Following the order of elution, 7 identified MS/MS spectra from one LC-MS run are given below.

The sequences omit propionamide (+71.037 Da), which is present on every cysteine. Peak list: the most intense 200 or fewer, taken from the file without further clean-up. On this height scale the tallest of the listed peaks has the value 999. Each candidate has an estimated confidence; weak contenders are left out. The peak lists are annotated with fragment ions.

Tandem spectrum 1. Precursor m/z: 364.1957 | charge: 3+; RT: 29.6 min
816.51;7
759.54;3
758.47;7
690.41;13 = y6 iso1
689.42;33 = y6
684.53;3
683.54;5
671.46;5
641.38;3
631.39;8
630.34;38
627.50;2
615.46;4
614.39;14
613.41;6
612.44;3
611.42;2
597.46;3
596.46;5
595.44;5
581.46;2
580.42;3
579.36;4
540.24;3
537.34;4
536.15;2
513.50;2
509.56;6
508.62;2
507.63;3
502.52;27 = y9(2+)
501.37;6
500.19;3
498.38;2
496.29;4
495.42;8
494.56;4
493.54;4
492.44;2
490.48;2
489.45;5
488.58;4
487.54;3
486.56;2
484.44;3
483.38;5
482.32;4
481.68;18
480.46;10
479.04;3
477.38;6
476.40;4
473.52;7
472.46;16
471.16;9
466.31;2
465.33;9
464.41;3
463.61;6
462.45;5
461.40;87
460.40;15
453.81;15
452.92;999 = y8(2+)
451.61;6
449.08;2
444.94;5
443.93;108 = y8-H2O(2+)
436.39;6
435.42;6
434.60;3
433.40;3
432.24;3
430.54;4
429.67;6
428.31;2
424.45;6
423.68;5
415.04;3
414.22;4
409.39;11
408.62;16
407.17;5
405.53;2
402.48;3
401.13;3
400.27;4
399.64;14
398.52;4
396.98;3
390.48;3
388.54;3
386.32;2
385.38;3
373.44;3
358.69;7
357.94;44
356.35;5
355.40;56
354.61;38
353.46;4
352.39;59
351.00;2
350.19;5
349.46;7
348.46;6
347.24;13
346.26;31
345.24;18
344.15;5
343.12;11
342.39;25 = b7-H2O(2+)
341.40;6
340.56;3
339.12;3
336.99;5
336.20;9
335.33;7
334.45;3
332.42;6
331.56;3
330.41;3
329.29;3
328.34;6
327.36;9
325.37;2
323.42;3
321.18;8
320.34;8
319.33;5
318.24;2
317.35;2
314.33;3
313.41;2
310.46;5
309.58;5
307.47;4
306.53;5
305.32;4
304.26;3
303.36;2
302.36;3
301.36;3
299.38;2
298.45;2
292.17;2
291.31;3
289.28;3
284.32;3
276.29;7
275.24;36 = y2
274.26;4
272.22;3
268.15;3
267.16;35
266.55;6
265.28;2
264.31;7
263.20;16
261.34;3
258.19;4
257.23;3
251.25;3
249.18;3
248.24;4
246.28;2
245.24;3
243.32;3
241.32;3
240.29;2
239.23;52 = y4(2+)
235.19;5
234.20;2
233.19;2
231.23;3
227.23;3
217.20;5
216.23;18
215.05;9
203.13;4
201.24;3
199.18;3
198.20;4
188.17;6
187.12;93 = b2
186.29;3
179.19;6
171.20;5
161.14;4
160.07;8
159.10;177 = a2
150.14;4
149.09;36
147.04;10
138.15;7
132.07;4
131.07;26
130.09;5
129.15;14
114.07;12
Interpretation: SVSKPDSDKK - 99%
Cleavages seen: 5 of 9; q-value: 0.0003; Organism: Clostridioides difficile; Observed mass: 1089.565 Da; Stretches of unproven order: S3-K4, P5-D6, S7-D8

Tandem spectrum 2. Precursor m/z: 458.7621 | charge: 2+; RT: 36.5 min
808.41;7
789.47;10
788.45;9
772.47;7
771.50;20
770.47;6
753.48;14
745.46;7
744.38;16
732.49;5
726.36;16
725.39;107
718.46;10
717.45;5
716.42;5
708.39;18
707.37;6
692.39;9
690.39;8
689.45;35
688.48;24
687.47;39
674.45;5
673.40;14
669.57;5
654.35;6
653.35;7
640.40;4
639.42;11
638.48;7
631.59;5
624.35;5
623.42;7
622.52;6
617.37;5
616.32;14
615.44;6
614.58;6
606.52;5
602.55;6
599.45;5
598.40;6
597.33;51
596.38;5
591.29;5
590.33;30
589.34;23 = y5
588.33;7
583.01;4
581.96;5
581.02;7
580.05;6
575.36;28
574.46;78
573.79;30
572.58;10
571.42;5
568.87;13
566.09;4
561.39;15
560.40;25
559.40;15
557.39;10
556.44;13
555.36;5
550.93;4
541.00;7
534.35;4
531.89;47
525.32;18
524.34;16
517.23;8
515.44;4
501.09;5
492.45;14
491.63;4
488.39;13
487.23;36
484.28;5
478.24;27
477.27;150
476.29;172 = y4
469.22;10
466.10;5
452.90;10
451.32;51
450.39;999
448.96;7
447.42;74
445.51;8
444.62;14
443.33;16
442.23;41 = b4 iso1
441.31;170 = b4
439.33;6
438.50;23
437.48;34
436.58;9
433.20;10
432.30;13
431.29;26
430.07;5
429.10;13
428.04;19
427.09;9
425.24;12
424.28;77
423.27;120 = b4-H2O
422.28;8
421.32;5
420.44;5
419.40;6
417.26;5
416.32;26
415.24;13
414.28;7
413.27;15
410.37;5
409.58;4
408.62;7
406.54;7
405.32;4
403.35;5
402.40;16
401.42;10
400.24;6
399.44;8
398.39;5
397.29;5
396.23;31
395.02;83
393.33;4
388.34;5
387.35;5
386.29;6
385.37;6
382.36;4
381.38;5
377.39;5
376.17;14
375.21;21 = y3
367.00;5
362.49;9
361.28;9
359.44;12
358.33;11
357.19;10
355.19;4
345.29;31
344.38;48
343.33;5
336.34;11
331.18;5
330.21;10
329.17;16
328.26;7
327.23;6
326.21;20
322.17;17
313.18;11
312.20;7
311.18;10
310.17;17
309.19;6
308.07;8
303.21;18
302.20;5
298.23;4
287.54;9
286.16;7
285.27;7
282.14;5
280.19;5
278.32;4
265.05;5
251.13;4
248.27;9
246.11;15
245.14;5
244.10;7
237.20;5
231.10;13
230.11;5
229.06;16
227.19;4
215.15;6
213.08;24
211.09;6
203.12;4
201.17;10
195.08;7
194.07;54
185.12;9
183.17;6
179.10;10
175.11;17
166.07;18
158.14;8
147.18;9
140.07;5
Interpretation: EVVITPMK - 95%
Cleavages seen: 3 of 7; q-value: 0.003; Organism: Clostridioides difficile; Observed mass: 915.510 Da; Stretches of unproven order: E1-V3, P6-K8

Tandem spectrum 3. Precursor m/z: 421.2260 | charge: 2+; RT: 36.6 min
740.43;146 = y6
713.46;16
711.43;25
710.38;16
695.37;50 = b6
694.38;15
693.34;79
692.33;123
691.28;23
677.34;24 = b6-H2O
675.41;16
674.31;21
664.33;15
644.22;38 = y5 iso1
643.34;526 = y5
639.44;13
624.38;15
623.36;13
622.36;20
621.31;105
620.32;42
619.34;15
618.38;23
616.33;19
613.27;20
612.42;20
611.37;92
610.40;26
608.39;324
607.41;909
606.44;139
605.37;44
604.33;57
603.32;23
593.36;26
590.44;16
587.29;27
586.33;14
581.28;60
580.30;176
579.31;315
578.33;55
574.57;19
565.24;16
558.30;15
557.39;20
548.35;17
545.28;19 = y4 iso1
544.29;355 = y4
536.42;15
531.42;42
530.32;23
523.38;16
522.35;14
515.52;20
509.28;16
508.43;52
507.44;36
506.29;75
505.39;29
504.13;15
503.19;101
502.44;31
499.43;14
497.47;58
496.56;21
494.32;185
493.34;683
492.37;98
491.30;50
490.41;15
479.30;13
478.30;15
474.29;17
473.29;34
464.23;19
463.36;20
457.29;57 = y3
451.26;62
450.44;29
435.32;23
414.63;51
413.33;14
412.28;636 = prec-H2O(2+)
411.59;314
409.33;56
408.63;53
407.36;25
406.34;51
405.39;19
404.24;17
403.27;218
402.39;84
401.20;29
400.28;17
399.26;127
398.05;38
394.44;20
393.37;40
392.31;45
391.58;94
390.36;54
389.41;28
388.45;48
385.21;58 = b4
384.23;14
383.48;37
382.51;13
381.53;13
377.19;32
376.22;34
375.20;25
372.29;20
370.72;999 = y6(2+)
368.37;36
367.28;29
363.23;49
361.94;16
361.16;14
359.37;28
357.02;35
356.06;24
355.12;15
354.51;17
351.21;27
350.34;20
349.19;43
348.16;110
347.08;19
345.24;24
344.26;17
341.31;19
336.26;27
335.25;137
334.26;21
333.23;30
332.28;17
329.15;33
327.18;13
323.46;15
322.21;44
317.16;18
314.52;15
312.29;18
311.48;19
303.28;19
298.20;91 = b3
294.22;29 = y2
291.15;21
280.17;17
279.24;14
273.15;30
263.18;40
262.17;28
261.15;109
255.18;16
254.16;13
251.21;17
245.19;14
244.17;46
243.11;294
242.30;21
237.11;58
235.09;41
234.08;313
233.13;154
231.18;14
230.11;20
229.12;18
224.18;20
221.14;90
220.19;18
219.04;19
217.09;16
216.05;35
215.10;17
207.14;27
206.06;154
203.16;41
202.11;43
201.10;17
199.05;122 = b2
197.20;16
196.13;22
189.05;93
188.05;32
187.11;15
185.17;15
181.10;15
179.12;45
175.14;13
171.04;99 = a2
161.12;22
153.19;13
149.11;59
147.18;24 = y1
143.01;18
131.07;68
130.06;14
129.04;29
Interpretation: TPVSYFK - 98%
Cleavages seen: 6 of 6; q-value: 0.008; Organism: Clostridioides difficile; Observed mass: 840.437 Da; Stretches of unproven order: none

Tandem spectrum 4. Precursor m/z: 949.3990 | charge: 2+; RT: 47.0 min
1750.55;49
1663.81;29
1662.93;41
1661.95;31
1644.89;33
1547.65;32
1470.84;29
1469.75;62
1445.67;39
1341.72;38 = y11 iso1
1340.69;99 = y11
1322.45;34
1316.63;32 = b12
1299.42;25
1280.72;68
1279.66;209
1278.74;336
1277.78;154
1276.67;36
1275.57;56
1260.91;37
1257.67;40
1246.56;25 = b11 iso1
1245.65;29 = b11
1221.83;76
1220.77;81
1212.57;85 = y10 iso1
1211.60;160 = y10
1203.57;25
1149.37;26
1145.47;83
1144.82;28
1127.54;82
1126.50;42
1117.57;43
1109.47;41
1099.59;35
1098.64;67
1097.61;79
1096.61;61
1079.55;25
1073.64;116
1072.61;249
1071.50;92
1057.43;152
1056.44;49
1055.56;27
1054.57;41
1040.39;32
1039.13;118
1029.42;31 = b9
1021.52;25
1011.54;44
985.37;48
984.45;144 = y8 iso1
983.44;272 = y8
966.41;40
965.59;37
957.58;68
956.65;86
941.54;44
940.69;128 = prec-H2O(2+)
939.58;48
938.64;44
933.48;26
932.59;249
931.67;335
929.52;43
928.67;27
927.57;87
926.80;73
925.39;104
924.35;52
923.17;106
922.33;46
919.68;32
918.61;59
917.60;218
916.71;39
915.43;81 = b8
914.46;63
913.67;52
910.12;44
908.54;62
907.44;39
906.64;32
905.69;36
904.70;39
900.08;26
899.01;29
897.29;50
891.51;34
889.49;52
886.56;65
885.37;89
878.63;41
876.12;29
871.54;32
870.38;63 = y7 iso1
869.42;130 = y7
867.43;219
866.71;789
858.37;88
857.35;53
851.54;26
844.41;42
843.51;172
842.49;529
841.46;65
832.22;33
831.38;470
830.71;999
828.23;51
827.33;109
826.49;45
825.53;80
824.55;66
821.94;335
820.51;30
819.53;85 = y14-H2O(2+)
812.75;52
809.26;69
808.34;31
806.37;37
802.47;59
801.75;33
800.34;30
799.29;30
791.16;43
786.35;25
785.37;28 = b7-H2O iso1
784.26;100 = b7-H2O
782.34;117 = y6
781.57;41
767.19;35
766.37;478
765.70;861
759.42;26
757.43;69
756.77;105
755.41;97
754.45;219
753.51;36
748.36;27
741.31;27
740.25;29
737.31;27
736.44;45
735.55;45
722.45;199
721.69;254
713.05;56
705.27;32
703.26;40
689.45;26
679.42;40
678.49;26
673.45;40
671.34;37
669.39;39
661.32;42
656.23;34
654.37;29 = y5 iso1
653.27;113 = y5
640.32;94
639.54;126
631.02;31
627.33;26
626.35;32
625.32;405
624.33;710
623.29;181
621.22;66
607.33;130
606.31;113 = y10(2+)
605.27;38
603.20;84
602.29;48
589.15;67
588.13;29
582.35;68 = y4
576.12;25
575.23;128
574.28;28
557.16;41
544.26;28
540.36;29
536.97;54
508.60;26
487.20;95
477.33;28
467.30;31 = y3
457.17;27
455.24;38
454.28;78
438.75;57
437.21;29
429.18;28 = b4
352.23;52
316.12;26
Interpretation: ELGEEEDINSEADEYR - 90%
Cleavages seen: 9 of 15; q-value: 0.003; Organism: Clostridioides difficile; Observed mass: 1896.783 Da; Stretches of unproven order: E1-E4, D7-I8, E14-R16

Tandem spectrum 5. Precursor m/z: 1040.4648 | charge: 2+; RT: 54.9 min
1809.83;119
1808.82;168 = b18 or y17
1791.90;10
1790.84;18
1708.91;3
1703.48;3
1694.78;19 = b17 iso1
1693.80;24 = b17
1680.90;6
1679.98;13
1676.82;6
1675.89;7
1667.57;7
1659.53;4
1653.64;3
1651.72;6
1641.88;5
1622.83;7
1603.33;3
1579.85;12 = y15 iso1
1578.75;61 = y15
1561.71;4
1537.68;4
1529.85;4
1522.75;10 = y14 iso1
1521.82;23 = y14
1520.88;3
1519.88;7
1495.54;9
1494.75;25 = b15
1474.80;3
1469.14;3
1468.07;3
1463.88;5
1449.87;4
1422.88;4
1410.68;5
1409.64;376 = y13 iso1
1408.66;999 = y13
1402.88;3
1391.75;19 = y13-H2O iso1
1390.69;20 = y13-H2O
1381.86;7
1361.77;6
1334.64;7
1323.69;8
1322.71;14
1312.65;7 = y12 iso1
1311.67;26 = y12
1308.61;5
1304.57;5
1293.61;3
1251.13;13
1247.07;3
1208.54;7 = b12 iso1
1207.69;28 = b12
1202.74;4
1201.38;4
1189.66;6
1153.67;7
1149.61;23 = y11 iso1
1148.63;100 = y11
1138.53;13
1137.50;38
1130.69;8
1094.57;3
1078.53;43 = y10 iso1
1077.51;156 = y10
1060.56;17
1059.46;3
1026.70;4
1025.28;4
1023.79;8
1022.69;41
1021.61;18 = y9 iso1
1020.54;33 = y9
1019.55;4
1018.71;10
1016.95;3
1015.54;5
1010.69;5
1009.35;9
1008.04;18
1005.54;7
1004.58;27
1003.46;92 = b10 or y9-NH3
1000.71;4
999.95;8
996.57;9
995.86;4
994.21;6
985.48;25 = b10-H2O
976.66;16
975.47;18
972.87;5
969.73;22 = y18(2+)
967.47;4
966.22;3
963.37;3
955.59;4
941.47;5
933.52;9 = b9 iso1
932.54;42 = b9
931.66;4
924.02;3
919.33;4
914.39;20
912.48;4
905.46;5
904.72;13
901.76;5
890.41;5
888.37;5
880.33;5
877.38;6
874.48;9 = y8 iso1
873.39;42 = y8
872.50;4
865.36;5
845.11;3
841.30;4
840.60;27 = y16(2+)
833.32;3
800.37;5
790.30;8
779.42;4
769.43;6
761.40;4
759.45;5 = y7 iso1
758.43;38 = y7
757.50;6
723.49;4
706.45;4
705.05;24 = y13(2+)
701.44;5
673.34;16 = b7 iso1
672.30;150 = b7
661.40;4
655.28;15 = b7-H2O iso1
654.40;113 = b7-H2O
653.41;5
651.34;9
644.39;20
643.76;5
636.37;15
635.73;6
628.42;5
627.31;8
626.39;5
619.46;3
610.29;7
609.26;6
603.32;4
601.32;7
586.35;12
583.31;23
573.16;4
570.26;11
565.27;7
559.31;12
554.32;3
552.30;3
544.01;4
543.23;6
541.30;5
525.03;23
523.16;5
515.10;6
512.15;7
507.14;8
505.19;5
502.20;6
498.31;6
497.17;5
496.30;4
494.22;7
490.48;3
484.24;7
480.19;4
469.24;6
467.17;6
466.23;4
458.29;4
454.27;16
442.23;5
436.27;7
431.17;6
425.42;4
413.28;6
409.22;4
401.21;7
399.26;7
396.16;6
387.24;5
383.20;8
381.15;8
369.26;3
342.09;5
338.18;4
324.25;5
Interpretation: AAEETGLPYAGFDGDQADPR - 99%
Cleavages seen: 13 of 19; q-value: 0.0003; Observed mass: 2078.915 Da; Stretches of unproven order: G14-D15, Q16-A17, D18-R20

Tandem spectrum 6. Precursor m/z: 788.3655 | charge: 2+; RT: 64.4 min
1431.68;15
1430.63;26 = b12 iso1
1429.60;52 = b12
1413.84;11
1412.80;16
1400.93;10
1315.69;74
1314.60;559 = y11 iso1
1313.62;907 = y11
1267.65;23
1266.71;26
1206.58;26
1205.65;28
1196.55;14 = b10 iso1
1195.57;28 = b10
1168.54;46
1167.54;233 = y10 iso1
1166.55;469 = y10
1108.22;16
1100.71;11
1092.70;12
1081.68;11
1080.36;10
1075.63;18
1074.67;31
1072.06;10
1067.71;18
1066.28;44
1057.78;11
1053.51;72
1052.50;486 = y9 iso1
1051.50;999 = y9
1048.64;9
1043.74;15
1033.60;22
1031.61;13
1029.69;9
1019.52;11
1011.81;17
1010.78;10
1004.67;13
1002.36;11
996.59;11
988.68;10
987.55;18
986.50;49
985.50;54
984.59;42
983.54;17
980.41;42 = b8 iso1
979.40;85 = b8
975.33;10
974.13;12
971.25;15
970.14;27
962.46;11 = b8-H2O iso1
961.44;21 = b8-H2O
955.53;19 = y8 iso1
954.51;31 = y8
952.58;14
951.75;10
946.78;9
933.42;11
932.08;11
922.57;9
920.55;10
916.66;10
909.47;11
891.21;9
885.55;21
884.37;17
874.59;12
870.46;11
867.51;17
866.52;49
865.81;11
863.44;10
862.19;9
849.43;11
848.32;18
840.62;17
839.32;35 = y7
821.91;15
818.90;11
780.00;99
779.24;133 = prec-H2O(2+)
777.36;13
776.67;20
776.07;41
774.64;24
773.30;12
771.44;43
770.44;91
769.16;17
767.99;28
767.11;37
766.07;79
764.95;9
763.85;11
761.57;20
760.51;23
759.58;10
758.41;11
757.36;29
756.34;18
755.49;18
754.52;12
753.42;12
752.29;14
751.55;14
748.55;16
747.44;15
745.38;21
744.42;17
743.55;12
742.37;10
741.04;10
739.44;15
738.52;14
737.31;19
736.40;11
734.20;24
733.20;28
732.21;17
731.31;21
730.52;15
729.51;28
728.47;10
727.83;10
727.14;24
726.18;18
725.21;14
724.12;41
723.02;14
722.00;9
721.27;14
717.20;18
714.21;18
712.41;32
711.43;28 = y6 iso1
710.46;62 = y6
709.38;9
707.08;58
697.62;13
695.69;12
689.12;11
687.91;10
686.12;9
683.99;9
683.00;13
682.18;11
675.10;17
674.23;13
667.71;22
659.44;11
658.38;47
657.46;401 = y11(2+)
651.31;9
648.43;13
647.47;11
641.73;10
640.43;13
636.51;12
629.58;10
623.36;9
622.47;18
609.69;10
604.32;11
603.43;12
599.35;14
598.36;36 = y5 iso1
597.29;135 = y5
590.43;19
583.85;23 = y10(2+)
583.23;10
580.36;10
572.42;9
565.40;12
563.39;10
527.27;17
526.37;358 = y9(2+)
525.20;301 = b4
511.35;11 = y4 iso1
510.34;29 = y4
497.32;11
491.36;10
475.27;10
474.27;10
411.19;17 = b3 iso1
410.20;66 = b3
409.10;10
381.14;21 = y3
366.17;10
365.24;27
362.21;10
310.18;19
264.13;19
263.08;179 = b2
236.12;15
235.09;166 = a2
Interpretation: YVFDPDEISEAYK - 99%
Cleavages seen: 10 of 12; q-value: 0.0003; Organism: Clostridioides difficile; Observed mass: 1574.716 Da; Stretches of unproven order: Y1-V2, A11-Y12

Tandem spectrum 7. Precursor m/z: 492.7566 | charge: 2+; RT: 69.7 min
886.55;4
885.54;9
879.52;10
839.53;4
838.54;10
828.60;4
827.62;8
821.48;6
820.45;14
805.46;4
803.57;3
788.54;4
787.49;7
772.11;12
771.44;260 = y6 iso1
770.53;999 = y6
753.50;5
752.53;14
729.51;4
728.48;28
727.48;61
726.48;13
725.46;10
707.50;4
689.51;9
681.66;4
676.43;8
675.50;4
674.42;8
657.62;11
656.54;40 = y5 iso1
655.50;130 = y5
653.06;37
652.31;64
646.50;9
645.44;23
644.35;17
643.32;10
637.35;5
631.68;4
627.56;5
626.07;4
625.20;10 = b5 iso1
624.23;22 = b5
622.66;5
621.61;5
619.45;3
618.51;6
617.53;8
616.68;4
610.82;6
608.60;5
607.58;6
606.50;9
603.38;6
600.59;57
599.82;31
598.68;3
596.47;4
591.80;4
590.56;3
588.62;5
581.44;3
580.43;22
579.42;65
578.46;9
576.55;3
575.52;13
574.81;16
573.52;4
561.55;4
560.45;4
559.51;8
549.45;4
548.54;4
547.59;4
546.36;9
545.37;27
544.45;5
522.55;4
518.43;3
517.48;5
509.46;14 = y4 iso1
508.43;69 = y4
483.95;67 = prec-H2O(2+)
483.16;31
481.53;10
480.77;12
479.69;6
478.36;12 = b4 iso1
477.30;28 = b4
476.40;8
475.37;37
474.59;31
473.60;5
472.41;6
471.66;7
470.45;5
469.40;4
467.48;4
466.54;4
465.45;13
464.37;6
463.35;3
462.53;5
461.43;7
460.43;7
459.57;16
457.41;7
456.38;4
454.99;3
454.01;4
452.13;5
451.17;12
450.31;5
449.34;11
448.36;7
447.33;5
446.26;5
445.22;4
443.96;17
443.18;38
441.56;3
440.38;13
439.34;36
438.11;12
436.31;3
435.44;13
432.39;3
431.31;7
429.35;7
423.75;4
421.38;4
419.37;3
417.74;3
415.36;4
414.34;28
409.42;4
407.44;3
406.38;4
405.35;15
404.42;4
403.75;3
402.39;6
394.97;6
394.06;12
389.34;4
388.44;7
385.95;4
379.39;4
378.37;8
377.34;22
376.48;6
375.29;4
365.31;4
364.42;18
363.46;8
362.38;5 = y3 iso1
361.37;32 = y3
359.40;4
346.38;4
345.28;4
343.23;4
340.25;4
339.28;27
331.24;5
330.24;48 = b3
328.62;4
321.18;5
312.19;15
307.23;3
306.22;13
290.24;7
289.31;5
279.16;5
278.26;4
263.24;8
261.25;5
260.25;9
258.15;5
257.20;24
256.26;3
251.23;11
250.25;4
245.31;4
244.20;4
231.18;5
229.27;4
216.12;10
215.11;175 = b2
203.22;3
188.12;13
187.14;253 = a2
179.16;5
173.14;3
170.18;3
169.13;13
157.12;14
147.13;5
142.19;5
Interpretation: DVDFFTLK - 99%
Cleavages seen: 4 of 7; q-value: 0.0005; Organism: Clostridioides difficile; Observed mass: 983.499 Da; Stretches of unproven order: D1-V2, T6-K8

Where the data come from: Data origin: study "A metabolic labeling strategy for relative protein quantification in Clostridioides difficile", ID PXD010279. Taxonomy: Clostridioides difficile 630. The study establishes 15N metabolic labeling for relative protein quantification in Clostridioides difficile 630Δerm. Cytosolic proteomes of cells grown in complex medium (BHI) and two minimal media (CDMM, CDCM), harvested in late exponential and early stationary phase in biological triplicates, were spiked with a 15N-labelled heavy standard and compared with label-free quantification (NSAF, LFQ). Recorded for this sample: strain: 630Δerm; material: cells; extract: cytosolic protein fraction; medium: brain heart infusion (BHI) complex medium; time: late exponential phase; internal standard: 15N-labelled cells grown on 15N-CDCM. For digestion, trypsin was used. The instrument was LTQ Orbitrap Velos, and the fragmentation method was CID. Expect fragment mass errors of up to 0.5 m/z.